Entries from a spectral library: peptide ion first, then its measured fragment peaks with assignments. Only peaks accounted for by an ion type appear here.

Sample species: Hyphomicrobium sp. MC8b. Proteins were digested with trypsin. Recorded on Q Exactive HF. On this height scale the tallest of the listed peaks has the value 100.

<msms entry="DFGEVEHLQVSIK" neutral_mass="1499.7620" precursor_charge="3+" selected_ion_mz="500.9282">
<mz>110.0715 120.0808 129.1023 130.0864 147.1121 159.0760 173.1279 187.0709 201.1233 223.1535 235.1074 242.1499 249.0981 251.1497 260.1970 263.1015 267.1100 286.1405 347.2267 412.7531 446.2963 508.2471 574.3553 687.4382 824.5003 953.5445</mz>
<int>32 72 25 23 24 9 5 18 8 3 100 6 3 9 3 6 9 6 10 6 3 3 6 10 7 3</int>
<annotation>"immonium H" "immonium F" "y(1)-H2O" "y(1)-NH3" "y(1)" "int(GE-CO)" "int(SI-CO)" "int(GE)" "int(SI)" "int(HL-CO)" "a(2)" "int(LQ)" "int(EH-H2O)" "int(HL)" "y(2)" "b(2)" "int(EH)" "int(GEV)" "y(3)" "y(7)++" "y(4)" "int(EHLQ)" "y(5)" "y(6)" "y(7)" "y(8)"</annotation>
</msms>
Match confidence: very high

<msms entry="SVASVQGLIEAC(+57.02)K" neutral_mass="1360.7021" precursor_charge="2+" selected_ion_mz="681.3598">
<mz>101.0712 102.0554 129.1023 130.0861 143.1178 147.1123 159.0765 159.1125 169.0968 171.1130 187.1073 228.1332 240.1336 258.1442 299.1711 307.1427 327.1656 378.1805 398.2386 426.2340 489.2125 507.2215 620.3076 790.4109 900.4608 901.4469 918.4681 1104.5693 1175.6055</mz>
<int>12 4 36 12 18 15 8 100 4 10 72 9 15 13 11 24 19 20 3 4 8 22 18 30 7 21 8 10 5</int>
<annotation>"immonium Q" "immonium E" "y(1)-H2O" "y(1)-NH3" "int(VA-CO)" "y(1)" "int(AS)" "a(2)" "b(2)-H2O" "int(VA)" "b(2)" "int(VQ)" "b(3)-H2O" "b(3)" "int(QGL)" "y(2)" "b(4)-H2O" "y(3)" "int(VQGL)" "b(5)-H2O" "y(4)-H2O" "y(4)" "y(5)" "y(7)" "y(8)-H2O" "y(8)-NH3" "y(8)" "y(10)" "y(11)"</annotation>
</msms>
Match confidence: very high